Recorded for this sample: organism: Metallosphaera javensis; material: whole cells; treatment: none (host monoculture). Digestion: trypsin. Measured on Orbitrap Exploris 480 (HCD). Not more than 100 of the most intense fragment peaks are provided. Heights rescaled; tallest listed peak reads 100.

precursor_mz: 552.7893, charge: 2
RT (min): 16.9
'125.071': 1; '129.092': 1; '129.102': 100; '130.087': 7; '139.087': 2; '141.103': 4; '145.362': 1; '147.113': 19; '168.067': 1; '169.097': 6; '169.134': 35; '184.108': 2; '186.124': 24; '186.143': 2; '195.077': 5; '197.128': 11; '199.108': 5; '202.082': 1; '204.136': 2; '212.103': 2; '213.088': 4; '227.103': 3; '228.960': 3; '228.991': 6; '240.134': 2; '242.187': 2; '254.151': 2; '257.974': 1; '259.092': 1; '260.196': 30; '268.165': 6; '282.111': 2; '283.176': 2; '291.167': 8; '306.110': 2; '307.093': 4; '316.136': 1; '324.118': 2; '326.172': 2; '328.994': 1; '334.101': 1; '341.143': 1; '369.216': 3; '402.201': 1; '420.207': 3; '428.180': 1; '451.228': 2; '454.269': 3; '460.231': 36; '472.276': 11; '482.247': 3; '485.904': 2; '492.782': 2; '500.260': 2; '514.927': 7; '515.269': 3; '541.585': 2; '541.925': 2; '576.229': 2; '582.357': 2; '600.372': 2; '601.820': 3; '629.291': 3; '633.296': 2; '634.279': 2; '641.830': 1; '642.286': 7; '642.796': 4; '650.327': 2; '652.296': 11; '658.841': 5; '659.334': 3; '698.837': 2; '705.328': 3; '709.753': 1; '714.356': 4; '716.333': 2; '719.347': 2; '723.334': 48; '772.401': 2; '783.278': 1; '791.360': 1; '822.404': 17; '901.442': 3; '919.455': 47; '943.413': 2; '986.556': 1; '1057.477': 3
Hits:
* GKPVATMESGK (0.99)
Modified residues: none | Chemical formula: C46H81N13O16S | Mass error: -0.4 ppm | Intensity explained: 67% | Cleavages seen: 8 of 10 | Precursor neutral mass: 1103.564 Da | Residues whose order the peaks leave open: G1-K2, T6-M7
Marked peaks: 129.10 (y1-H2O), 130.09 (y1-NH3), 147.11 (y1), 169.10 (b2-NH3), 169.13 (internal PV-CO), 186.12 (b2), 197.13 (internal PV), 204.14 (y2), 268.17 (internal PVA), 283.18 (b3), 291.17 (y3), 369.22 (internal PVAT), 402.20 (y4-H2O), 420.21 (y4), 451.23 (b9++), 460.23 (y9++), 515.27 (y10-H2O++), 652.30 (y6), 705.33 (y7-H2O), 723.33 (y7), 822.40 (y8), 901.44 (b9), 919.46 (y9)
Probably mixed in: NPENSEEEKKPDIK (3+, m/z 552.94): 212.10 (b2), 260.20 (y2), 341.14 (b3), 472.28 (y4), 600.37 (y5), 986.56 (y8)